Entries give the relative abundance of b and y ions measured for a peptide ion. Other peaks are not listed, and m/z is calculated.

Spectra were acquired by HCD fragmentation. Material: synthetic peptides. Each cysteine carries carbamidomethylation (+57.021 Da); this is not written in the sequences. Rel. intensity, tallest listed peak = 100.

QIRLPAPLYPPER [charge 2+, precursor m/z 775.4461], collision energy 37
175.12 60 y1
242.15 8 b2
340.22 1 b6++
388.74 13 b7++
398.25 36 b3
401.21 8 y3
436.24 2 y7++
445.28 3 b8++
498.27 49 y4
511.34 9 b4
520.28 2 y9++
526.82 1 b9++
575.34 2 b10++
654.87 10 y11++
661.33 12 y5
679.42 18 b6
711.42 4 y12++
774.41 3 y6
776.48 2 b7
871.47 25 y7
889.56 24 b8
942.50 9 y8
1039.56 100 y9
1052.63 43 b9
1152.64 31 y10
1375.77 12 b12

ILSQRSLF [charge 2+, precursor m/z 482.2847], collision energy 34
166.09 7 y1
227.18 10 b2
522.30 3 y4
650.36 6 y5
685.40 5 b6
737.39 100 y6
798.48 3 b7
850.48 30 y7

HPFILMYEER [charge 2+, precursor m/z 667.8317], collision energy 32
175.12 26 y1
235.12 100 b2
304.16 45 y2
382.19 4 b3
433.20 4 y3
495.27 3 b4
596.27 14 y4
599.30 16 y9++
608.36 2 b5
727.31 36 y5
739.40 2 b6
840.39 58 y6
953.48 82 y7
1031.50 2 b8
1100.54 89 y8
1160.54 2 b9
1197.60 85 y9

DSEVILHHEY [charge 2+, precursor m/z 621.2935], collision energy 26
182.08 5 y1
203.07 18 b2
311.12 4 y2
332.11 78 b3
406.21 6 y6++
431.18 66 b4
448.18 44 y3
455.74 16 y7++
466.24 7 b8++
520.26 28 y8++
530.76 54 b9++
544.26 26 b5
563.78 31 y9++
585.24 56 y4
657.35 7 b6
698.33 72 y5
794.40 11 b7
811.41 100 y6
910.48 42 y7
931.46 13 b8
1039.52 13 y8
1060.51 3 b9

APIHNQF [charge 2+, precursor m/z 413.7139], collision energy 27
166.09 100 y1
169.10 14 b2
331.17 9 b6++
378.20 91 y6++
419.24 9 b4
533.28 18 b5
545.25 11 y4
658.33 33 y5
661.34 38 b6
755.38 36 y6